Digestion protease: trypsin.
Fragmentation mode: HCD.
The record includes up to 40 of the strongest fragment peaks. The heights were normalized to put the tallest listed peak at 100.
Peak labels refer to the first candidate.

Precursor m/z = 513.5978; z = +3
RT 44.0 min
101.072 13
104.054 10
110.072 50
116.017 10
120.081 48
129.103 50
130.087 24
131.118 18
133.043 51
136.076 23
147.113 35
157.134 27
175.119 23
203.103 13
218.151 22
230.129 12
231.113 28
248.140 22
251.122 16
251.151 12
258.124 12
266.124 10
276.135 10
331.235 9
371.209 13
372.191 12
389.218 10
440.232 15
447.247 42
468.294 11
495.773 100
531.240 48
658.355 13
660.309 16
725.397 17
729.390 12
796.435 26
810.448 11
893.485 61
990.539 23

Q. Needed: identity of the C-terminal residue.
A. Lysine, i.e. K.

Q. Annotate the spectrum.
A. 147.113 y1 +K; 218.151 y2 +A; 331.235 y3 +L; 468.294 y4 +H; 725.397 y6 +EQ; 796.435 y7 +A; 893.485 y8 +P; 447.247 y8(2+); 990.539 y9 +P; 495.773 y9(2+); 276.135 b2 +QF; 389.218 b3 +L; 129.103 y1-H2O; 130.087 y1-NH3; 258.124 b2-H2O; 371.209 b3-H2O; 372.191 b3-NH3; 531.240 b4-H2O; 101.072 a1; 248.140 a2; 251.151 HL internal; 266.124 QH internal; 660.309 PPAEQH internal; 110.072 H immonium; 120.081 F immonium; 133.043 C(cam) immonium

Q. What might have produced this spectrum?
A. QFLC[Carbamidomethyl]PPAEQHLAK, 0.99

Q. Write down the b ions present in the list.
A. b2 and b3.

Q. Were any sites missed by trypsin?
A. It has none.